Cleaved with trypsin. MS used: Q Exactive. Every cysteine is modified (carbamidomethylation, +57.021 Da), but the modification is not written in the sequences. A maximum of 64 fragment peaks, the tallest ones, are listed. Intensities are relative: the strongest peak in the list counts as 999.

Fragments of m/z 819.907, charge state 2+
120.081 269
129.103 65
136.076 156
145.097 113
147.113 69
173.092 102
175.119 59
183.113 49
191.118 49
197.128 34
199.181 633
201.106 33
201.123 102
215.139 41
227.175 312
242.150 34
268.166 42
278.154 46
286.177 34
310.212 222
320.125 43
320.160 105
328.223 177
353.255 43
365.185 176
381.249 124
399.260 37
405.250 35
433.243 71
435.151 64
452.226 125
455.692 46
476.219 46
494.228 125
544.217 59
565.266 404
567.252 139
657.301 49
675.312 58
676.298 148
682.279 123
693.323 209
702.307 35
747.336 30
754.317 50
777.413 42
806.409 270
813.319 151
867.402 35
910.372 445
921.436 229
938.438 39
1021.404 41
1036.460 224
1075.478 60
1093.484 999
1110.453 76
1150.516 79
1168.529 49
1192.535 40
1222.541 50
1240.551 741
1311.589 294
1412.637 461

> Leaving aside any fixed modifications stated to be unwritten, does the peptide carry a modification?
Nope.

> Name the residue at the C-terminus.
K (lysine).

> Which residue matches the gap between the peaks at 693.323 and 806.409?
Gap 113.086: leucine or isoleucine (L/I), residue mass 113.084.

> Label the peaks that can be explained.
147.113 = y1, 278.154 = y2, 365.185 = y3, 494.228 = y4, 565.266 = y5, 693.323 = y6, 806.409 = y7, 921.436 = y8, 1036.460 = y9, 1093.484 = y10, 1240.551 = y11, 1311.589 = y12, 1412.637 = y13, 227.175 = b2, 328.223 = b3, 399.260 = b4, 129.103 = y1-18, 476.219 = y4-18, 675.312 = y6-18, 676.298 = y6-17, 1075.478 = y10-18, 1222.541 = y11-18, 310.212 = b3-18, 381.249 = b4-18, 199.181 = a2, 145.097 = TA-28 internal, 173.092 = TA internal, 197.128 = IT-18 internal, 215.139 = IT internal, 242.150 = LQ internal, 268.166 = ITA-18 internal, 286.177 = ITA internal, 320.125 = FGD internal, 320.160 = TAF internal, 433.243 = ITAF internal, 435.151 = FGDD internal, 120.081 = immonium F

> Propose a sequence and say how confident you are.
1. LITAFGDDLQAESMK (confidence 99%)

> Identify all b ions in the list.
b2, b3 and b4.